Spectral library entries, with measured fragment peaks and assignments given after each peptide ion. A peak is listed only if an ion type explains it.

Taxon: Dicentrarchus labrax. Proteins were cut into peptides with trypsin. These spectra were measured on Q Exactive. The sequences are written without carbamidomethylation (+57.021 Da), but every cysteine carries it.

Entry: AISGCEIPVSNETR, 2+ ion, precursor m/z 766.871
[133.043,5] [immonium C(cam)]
[157.133,16] [a2]
[175.119,3] [y1]
[185.129,8] [b2]
[197.129,1] [int. PV]
[218.060,2] [int. GC]
[272.160,2] [b3]
[276.166,6] [y2]
[290.080,5] [int. CE]
[305.091,4] [int. SGC]
[311.172,2] [b4-18]
[347.102,3] [int. GCE]
[403.164,3] [int. CEI]
[434.134,9] [int. SGCE]
[460.183,2] [int. GCEI]
[519.253,1] [y4]
[527.245,2] [int. PVSNE]
[590.259,1] [a6]
[600.245,3] [b6-18]
[606.284,8] [y5]
[618.255,7] [b6]
[705.352,2] [y6]
[731.340,2] [b7]
[784.391,2] [y7-18]
[785.376,3] [y7-17]
[802.404,100] [y7]
[915.490,10] [y8]
[1044.530,8] [y9]
[1204.552,3] [y10]
[1348.616,6] [y12]
Confidence in the match: very strong

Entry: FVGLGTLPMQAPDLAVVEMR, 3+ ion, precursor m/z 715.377
[158.092,4] [y1-17]
[171.112,5] [int. GL]
[172.108,3] [int. QA-28]
[175.119,11] [y1]
[185.092,9] [int. PD-28]
[200.103,3] [int. QA]
[201.105,9] [int. PM-28]
[213.086,36] [int. PD]
[219.149,29] [a2]
[229.100,11] [int. PM]
[229.117,3] [int. DL]
[247.143,13] [b2]
[260.106,4] [int. MQ]
[284.123,7] [int. APD]
[289.132,5] [y2-17]
[304.165,13] [b3]
[306.159,28] [y2]
[326.170,16] [int. PDL]
[329.182,3] [int. GLGT]
[357.158,33] [int. PMQ]
[369.212,5] [int. GTLP]
[389.253,5] [a4]
[397.207,12] [int. APDL]
[417.249,3] [b4]
[428.195,12] [int. PMQA]
[435.201,10] [y3]
[470.242,3] [int. LPMQ]
[496.276,5] [int. PDLAV]
[515.272,8] [y9^2+]
[534.269,29] [y4]
[557.307,10] [b6-18]
[575.317,4] [b6]
[633.337,38] [y5]
[640.274,5] [int. PMQAPD]
[660.406,6] [a7]
[670.392,17] [b7-18]
[688.401,14] [b7]
[704.374,45] [y6]
[785.461,3] [b8]
[817.458,41] [y7]
[898.484,4] [b9-18]
[916.495,3] [b9]
[932.484,23] [y8]
[1029.537,100] [y9]
[1097.579,4] [b11-18]
[1100.574,24] [y10]
[1115.590,3] [b11]
[1211.610,4] [y11-17]
[1228.632,7] [y11]
[1456.722,8] [y13]
Confidence in the match: very strong

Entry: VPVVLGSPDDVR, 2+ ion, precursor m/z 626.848
[88.040,5] [immonium D]
[169.134,66] [a2]
[171.149,6] [int. VV-28]
[175.119,15] [y1]
[197.128,100] [b2]
[199.144,5] [int. VV]
[257.160,5] [y2-17]
[258.144,6] [int. LGS]
[274.187,86] [y2]
[296.197,93] [b3]
[367.270,18] [a4]
[389.214,13] [y3]
[395.265,27] [b4]
[409.281,17] [int. PVVL]
[480.353,6] [a5]
[508.348,7] [b5]
[577.313,9] [y11^2+]
[601.294,17] [y5]
[688.326,13] [y6]
[745.347,85] [y7]
[858.431,68] [y8]
[957.499,47] [y9]
[1056.566,18] [y10]
Confidence in the match: very strong

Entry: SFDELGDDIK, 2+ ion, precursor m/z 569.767
[84.045,2] [immonium E-18]
[84.081,4] [immonium K-17]
[86.097,17] [immonium L/I]
[88.040,1] [immonium D]
[102.055,1] [immonium E]
[120.081,22] [immonium F]
[129.102,6] [y1-18]
[130.086,5] [y1-17]
[147.113,9] [y1]
[207.113,100] [a2]
[215.139,2] [int. EL-28]
[217.082,3] [int. DE-28]
[225.123,1] [int. EL-18]
[235.108,16] [b2]
[242.186,1] [y2-18]
[243.134,1] [int. EL]
[245.077,12] [int. DE]
[260.197,14] [y2]
[263.103,5] [int. FD]
[286.140,1] [int. LGD]
[288.083,5] [int. GDD]
[332.124,1] [b3-18]
[350.135,10] [b3]
[358.161,4] [int. DEL]
[375.223,5] [y3]
[392.146,1] [int. FDE]
[401.167,9] [int. LGDD]
[415.182,1] [int. DELG]
[461.165,1] [b4-18]
[479.177,2] [b4]
[490.252,2] [y4]
[547.272,17] [y5]
[660.356,11] [y6]
[771.387,2] [y7-18]
[789.398,5] [y7]
[904.425,14] [y8]
Confidence in the match: very strong

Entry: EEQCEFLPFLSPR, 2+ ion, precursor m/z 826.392
[120.081,12] [immonium F]
[133.043,6] [immonium C(cam)]
[175.119,11] [y1]
[201.123,3] [int. LS]
[231.098,9] [a2]
[240.098,4] [int. EQ-18]
[241.082,9] [b2-18]
[255.145,3] [y2-17]
[258.108,4] [int. EQ]
[259.092,8] [b2]
[272.069,3] [int. CE-18]
[272.172,12] [y2]
[290.081,8] [int. CE]
[359.204,18] [y3]
[369.140,14] [b3-18]
[387.150,6] [b3]
[418.139,5] [int. EQC]
[437.150,9] [int. CEF]
[472.289,5] [y4]
[529.173,7] [b4-18]
[619.359,4] [y5]
[688.343,4] [y11-18^2+]
[716.408,100] [y6]
[829.493,22] [y7]
[976.561,31] [y8]
[1105.603,17] [y9]
[1265.633,14] [y10]
Confidence in the match: very strong